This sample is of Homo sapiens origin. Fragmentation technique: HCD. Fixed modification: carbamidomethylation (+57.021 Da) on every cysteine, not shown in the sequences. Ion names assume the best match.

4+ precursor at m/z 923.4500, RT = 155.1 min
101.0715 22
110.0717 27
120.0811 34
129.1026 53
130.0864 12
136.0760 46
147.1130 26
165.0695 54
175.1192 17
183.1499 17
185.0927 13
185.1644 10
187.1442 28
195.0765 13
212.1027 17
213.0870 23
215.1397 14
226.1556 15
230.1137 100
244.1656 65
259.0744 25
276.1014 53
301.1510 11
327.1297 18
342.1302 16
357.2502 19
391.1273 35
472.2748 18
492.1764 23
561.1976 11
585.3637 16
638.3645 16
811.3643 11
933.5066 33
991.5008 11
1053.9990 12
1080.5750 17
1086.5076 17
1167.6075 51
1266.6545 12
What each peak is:
mz,ion
147.1130,y1
244.1656,y2
357.2502,y3
472.2748,y4
585.3637,y5
933.5066,y8
1080.5750,y9
1167.6075,y10
129.1026,y1-H2O
130.0864,y1-NH3
226.1556,y2-H2O
391.1273,internal M(+15.99)QD
492.1764,internal M(+15.99)QDT
101.0715,imm(Q)
120.0811,imm(F)
136.0760,imm(Y)
Top candidate: KASDQLQVGVEFEASTRM(+15.99)QDTSVSFGYQLDLPK - fairly confident
PTMs: oxidation on M18
Elemental formula: C160H252N42O56S
Precursor mass error: -4.7 ppm
Cleavages seen: 8 of 32
Protein match: Mitochondrial import receptor subunit TOM40 homolog (TOMM40, O96008)
Species: Homo sapiens
Measured neutral mass: 3689.771 Da